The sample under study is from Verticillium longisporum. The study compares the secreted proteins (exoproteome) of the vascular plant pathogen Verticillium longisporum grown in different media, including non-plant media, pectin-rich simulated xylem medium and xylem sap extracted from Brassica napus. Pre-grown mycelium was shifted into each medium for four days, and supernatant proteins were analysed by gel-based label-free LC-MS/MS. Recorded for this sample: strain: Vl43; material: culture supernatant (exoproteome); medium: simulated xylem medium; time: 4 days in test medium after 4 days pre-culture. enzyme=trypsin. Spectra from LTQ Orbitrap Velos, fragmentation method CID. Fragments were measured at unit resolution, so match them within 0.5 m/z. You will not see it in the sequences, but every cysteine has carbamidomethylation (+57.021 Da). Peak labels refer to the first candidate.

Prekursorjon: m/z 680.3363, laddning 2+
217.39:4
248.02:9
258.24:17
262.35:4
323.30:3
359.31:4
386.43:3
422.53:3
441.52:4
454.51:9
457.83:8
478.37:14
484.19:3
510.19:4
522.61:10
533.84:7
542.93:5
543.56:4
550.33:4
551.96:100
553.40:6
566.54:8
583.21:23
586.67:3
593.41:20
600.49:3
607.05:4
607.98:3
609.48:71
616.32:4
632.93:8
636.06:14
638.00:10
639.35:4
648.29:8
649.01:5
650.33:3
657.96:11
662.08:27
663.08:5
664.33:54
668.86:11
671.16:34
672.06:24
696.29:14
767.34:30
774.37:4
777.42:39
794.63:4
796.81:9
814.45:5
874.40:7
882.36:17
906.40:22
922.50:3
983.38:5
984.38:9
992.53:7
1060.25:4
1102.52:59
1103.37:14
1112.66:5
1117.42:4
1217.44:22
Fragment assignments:
248.02  y(2)
478.37  y(4)
593.41  y(5)
664.33  y(6)
777.42  y(7)
906.40  y(8)
1102.52  y(10)
551.96  y(10)(2+)
1217.44  y(11)
609.48  y(11)(2+)
258.24  b(3)
583.21  b(6)
696.29  b(7)
767.34  b(8)
882.36  b(9)
983.38  b(10)
671.16  parent-H2O(2+)
1103.37  y(10) isotope
Assignment: AADPVELADTETK - firm
Mods: none | Calculated monoisotopic mass: 1358.6565 Da | Intensity explained: 65% | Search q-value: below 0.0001 | Measured neutral mass: 1358.658 Da